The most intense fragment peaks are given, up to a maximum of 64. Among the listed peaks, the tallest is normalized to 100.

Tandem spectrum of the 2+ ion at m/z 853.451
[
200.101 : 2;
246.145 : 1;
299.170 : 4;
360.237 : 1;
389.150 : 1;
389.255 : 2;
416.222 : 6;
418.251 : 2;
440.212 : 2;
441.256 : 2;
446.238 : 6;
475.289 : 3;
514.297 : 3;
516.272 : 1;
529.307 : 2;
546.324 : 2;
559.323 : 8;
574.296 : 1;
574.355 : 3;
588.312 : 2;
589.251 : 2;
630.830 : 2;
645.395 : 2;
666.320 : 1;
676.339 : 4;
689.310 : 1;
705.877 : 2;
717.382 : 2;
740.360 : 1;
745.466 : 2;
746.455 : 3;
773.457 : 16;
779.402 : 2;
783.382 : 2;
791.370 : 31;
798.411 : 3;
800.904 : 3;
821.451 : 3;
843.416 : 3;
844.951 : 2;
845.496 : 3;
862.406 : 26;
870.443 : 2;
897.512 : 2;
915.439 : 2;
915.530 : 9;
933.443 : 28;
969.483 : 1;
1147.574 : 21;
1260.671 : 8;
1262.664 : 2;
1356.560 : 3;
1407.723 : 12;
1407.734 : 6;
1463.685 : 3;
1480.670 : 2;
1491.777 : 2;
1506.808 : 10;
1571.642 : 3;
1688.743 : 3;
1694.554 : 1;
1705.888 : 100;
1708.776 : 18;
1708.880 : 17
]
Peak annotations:
416.222  y4
529.307  y5
676.339  y6
791.370  y7
862.406  y8
933.443  y9
1147.574  y10
574.296  y10 2+
1260.671  y11
630.830  y11 2+
1407.734  y12
1506.808  y13
200.101  b2
299.170  b3
446.238  b4
559.323  b5
773.457  b6
915.530  b8
798.411  y8-CH4SO
915.439  y9-H2O
897.512  b8-H2O
821.451  parent-CH4SO 2+
844.951  parent-NH3 2+
1705.888  parent
475.289  int FLK[+86.0368]
546.324  int FLK[+86.0368]A
574.355  int VFLK[+86.0368]
Likeliest peptide: AQVFLK[+86.0368]AADM[+15.9949]LSGPR - 90%
Modified residues: hydroxyisobutyrylation on K6 and oxidation on M10; Elemental formula: C75H124N20O23S; Theoretical neutral mass: 1704.8869 Da; Matched intensity: 73%; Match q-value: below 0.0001; Precursor neutral mass: 1704.887 Da; Residues the ladder does not order: A1-Q2, S12-R15

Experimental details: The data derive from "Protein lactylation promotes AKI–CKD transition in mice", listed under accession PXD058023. Sample source (organism): Mus musculus. Conditions of this sample: material: kidney. The protein sample was treated with trypsin for digestion. The instrument was timsTOF Pro. Processing: isotope clusters collapsed and converted to charge 1; other peaks left as measured.